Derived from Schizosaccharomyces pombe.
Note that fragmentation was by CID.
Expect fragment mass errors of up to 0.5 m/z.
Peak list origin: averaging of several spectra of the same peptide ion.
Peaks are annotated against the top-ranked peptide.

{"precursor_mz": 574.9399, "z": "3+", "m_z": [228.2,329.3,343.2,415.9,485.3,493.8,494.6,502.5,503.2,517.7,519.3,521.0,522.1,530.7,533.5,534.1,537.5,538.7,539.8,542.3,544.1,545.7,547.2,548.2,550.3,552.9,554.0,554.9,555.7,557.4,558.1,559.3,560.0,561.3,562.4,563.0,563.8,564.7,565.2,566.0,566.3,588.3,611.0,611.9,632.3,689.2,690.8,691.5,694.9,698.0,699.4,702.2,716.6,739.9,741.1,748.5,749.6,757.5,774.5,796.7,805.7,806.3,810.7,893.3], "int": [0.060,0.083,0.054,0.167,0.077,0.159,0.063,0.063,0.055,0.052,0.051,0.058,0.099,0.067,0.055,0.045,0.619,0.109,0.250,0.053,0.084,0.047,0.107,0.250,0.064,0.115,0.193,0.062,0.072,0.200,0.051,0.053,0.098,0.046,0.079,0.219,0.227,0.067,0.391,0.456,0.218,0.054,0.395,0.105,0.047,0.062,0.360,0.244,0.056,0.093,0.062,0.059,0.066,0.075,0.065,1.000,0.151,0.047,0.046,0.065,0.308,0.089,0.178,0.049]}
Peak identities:
ion	m/z
y_3 +PGR	329.3
y_8²⁺	415.9
y_9²⁺ +R	493.8
y_11²⁺ +FS	611.0
y_12²⁺ +C(+57.02)	690.8
y_13²⁺ +D	748.5
y_14²⁺ +N	805.7
b_2 +IN	228.2
b_3 +D	343.2
b_4 +C(+57.02)	503.2
b_7 +FSR	893.3
b_12²⁺	698.0
y_10²⁺ or y_14³⁺	537.5
ID: INDC(+57.02)FSRPTM(+15.99)GVPGR (secure)
Chemical formula: C71H115N23O23S2
Monoisotopic mass: 1721.7978 Da
Intensity explained: 38%
Bonds covered: 7 of 14
Taxon: Schizosaccharomyces pombe
Order taken from the database: F5-S6, P8-V12, P13-R15